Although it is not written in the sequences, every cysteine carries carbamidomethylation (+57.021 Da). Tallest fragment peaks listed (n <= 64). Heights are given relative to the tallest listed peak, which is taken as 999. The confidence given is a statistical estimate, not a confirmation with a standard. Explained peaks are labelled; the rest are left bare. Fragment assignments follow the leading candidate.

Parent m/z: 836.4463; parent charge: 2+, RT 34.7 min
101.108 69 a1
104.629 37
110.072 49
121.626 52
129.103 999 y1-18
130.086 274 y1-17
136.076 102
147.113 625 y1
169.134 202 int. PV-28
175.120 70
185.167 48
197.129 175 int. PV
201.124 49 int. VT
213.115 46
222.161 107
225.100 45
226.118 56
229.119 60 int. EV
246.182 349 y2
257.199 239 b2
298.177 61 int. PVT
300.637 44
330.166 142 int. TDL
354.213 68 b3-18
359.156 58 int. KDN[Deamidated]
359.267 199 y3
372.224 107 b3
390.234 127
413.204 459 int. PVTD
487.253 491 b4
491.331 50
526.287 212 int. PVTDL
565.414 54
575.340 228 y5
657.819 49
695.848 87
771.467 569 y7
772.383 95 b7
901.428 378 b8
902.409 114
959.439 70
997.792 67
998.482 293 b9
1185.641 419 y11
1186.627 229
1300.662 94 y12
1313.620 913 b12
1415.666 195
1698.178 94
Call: KKDN[Deamidated]GEVEPVTDLVK
Estimated confidence: confident
Alternatives: none found
Modified residues: deamidation on N4 | Theoretical neutral mass: 1670.8727 Da | Precursor error: +3.2 ppm | Matched intensity: 81% | Backbone bonds with an ion: 10 of 14 | From protein: Lipoprotein (HMPREF9195_01444, A0AA87NQL0)

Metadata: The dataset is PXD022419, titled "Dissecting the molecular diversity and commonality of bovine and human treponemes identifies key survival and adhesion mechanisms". The sample: material: cell pellet. Protease used: trypsin. Which instrument? Q Exactive.